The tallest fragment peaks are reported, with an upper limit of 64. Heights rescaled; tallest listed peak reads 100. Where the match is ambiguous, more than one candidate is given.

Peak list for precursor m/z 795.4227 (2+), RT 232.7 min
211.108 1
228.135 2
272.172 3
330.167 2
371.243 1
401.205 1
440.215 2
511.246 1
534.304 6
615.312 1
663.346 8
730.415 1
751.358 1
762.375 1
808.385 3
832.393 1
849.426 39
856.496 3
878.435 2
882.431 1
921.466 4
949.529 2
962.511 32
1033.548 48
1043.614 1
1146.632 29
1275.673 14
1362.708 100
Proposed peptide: VQSELAIWEYVPR (secure, 99%)
Mods: none
Molecular formula: C74H112N18O21
Calculated mass: 1588.8249 Da
Mass error: +3.7 ppm
Matched intensity: 92%
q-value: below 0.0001
Residues the ladder does not order: V1-Q2, P12-R13
Peak annotations: y11+ at 1362.708 | y8+ at 1033.548 | y6+ at 849.426 | y7+ at 962.511 | y9+ at 1146.632 | y10+ at 1275.673 | y5+ at 663.346 | y4+ at 534.304 | y2+ at 272.172 | b2+ at 228.135 | int. SEL at 330.167 | int. SELA at 401.205 | b2-NH3+ at 211.108 | y3+ at 371.243 | y6-NH3+ at 832.393

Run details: The study covers Homo sapiens and Toxoplasma gondii RH. Sample details: strain: RH AP2XII-1 mAID / AP2XI-2 mAID; material: infected human foreskin fibroblast cells; genotype: AP2XII-1 and AP2XI-2 conditional double knockdown (auxin-inducible degron); treatment: indole-3-acetic acid (AP2 depletion); time: 48 h; medium: DMEM with 10% fetal bovine serum. Cleaved with trypsin. The data come from Q Exactive HF.